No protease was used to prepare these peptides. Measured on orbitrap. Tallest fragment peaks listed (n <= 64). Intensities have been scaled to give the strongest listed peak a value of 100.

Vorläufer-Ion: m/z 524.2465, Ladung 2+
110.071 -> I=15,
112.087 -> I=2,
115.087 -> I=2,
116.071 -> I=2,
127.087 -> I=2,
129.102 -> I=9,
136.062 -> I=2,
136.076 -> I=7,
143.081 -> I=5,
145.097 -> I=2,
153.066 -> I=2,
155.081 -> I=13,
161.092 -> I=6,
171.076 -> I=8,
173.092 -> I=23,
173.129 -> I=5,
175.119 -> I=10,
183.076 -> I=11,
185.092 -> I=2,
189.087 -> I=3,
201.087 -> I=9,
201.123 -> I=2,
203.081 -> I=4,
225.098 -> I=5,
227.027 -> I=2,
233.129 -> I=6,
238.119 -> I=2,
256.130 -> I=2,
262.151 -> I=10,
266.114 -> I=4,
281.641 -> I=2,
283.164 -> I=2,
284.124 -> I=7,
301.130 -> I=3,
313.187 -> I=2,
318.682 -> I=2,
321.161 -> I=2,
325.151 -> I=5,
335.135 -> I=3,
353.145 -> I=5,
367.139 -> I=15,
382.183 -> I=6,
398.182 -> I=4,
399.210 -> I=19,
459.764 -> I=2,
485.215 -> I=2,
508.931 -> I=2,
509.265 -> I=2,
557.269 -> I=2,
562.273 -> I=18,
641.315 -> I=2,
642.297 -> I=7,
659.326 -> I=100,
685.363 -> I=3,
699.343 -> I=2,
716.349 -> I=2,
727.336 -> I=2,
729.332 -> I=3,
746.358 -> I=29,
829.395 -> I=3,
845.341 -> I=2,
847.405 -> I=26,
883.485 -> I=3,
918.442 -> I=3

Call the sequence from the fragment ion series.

The precursor, m/z 524.2465 with charge state 2+, has neutral mass 1046.478 Da.

y ladder, read from the C-terminal end, beginning with water plus a proton (19.018):
y1 175.119: +156.101 = R
y2 262.151: +87.032 = S
y3 399.210: +137.059 = H
y4 562.273: +163.063 = Y
y5 659.326: +97.053 = P
y6 746.358: +87.032 = S
y7 847.405: +101.047 = T
y8 918.442: +71.037 = A
Taking the last y ion from MH+ leaves 129.04 = E

The peptide in the match is EATSPYHSR, at 1046.478 Da by calculation.

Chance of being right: 99%
Fragment assignments: 110.071 = immonium H | 112.087 = immonium R-NH3 | 136.076 = immonium Y | 161.092 = internal-TS-CO | 171.076 = internal-TS-H2O | 173.092 = a2 | 175.119 = y1 | 183.076 = b2-H2O | 185.092 = internal-SP | 189.087 = internal-TS | 201.087 = b2 | 225.098 = internal-HS | 262.151 = y2 | 281.641 = y4²⁺ | 284.124 = b3-H2O | 301.130 = internal-YH | 321.161 = y5-H2O²⁺ | 382.183 = y3-NH3 | 398.182 = internal-PYH | 399.210 = y3 | 485.215 = internal-SPYH | 562.273 = y4 | 641.315 = y5-H2O | 642.297 = y5-NH3 | 659.326 = y5 | 729.332 = y6-NH3 | 746.358 = y6 | 829.395 = y7-H2O | 847.405 = y7 | 918.442 = y8